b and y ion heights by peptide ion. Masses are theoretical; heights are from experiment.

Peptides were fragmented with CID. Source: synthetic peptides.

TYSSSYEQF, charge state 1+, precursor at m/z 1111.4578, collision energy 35
423.1874:50 (y3)
439.1823:30 (b4)
526.2144:50 (b5)
586.2507:141 (y4)
673.2828:172 (y5)
689.2777:161 (b6)
760.3148:151 (y6)
818.3203:494 (b7)
847.3469:656 (y7)
946.3788:999 (b8)
1010.4102:10 (y8)

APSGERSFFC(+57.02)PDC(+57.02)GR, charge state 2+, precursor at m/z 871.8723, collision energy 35
392.1711:739 (y3)
442.1932:10 (b5)
490.2352:20 (b9²⁺)
507.1980:20 (y4)
570.2505:30 (b10²⁺)
598.2944:60 (b6)
604.2508:140 (y5)
651.2794:230 (y10²⁺)
685.3264:30 (b7)
744.3113:80 (y12²⁺)
756.3057:10 (b13²⁺)
764.2814:120 (y6)
784.8165:20 (b14²⁺)
787.8274:150 (y13²⁺)
832.3948:50 (b8)
836.3538:50 (y14²⁺)
911.3499:100 (y7)
979.4632:90 (b9)
1058.4182:90 (y8)
1139.4939:100 (b10)
1145.4503:210 (y9)
1236.5466:10 (b11)
1351.5736:999 (b12)
1568.6257:40 (b14)

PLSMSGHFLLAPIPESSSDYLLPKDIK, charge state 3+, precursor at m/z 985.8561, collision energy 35
357.2314:10 (y6²⁺)
375.2238:50 (y3)
429.2166:30 (b4)
485.7444:20 (b9²⁺)
503.3188:20 (y4)
516.2487:10 (b5)
542.2864:40 (b10²⁺)
552.8186:10 (y9²⁺)
573.2701:20 (b6)
577.8050:90 (b11²⁺)
596.3346:20 (y10²⁺)
600.3715:519 (y5)
626.3314:150 (b12²⁺)
639.8506:40 (y11²⁺)
682.8734:120 (b13²⁺)
710.3290:80 (b7)
713.4556:180 (y6)
731.3998:30 (b14²⁺)
747.8879:30 (y13²⁺)
795.9211:50 (b15²⁺)
796.4143:999 (y14²⁺)
826.5397:110 (y7)
839.4371:60 (b16²⁺)
852.9564:60 (y15²⁺)
857.3975:120 (b8)
882.9531:70 (b17²⁺)
901.4827:380 (y16²⁺)
926.4691:130 (b18²⁺)
937.0013:290 (y17²⁺)
970.4815:160 (b9)
989.6030:30 (y8)
993.5433:60 (y18²⁺)
1050.0853:70 (y19²⁺)
1065.5143:120 (b20²⁺)
1083.5656:220 (b10)
1104.6299:90 (y9)
1122.0563:80 (b21²⁺)
1123.6196:170 (y20²⁺)
1154.6027:519 (b11)
1178.5983:220 (b22²⁺)
1191.6620:110 (y10)
1220.6598:100 (y22²⁺)
1227.1246:30 (b23²⁺)
1251.6554:100 (b12)
1264.1758:40 (y23²⁺)
1278.6940:80 (y11)
1291.1721:30 (b24²⁺)
1329.6960:50 (y24²⁺)
1348.6857:609 (b25²⁺)
1364.7395:500 (b13)
1365.7261:719 (y12)
1373.2120:30 (y25²⁺)
1405.2277:100 (b26²⁺)
1429.7540:10 (y26²⁺)
1494.7687:30 (y13)
1590.8348:30 (b15)
1591.8214:350 (y14)
1801.9583:40 (y16)